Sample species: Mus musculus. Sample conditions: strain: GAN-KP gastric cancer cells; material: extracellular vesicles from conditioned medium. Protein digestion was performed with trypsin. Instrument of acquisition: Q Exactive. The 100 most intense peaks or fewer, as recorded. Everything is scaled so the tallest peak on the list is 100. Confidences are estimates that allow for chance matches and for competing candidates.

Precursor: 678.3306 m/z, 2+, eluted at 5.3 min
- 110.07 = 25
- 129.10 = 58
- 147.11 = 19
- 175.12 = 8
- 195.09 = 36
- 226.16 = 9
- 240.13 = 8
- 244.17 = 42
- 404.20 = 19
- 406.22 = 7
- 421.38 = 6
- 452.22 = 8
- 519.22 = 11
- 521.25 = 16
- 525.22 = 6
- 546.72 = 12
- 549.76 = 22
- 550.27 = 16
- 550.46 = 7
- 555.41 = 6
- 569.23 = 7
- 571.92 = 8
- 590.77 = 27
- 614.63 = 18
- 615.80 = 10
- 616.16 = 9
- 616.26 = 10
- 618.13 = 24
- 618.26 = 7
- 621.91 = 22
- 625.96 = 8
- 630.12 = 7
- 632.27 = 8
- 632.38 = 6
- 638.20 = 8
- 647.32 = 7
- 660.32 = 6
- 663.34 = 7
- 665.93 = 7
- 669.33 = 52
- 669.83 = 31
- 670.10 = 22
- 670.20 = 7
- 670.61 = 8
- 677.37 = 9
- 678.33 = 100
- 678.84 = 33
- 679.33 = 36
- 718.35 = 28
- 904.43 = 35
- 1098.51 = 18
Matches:
1) EKGHWAKDC(cam)PK (0.99)
PTMs: carbamidomethylation on C9; Precursor mass error: +1.1 ppm; Explained intensity: 60%; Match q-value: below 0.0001; Precursor neutral mass: 1354.647 Da; Stretches of unproven order: E1-K2
Peak identities: imm(H) 110.07, y1-H2O 129.10, y1 147.11, GH internal 195.09, y2-H2O 226.16, b2-H2O 240.13, y2 244.17, y3 404.20, b4 452.22, y4 519.22, y8^2 521.25, y9^2 549.76, y9^2 13C 550.27, y5 647.32, precursor-H2O^2 669.33, precursor-H2O^2 13C 669.83, precursor^2 678.33, y6 718.35, y7 904.43, y9 1098.51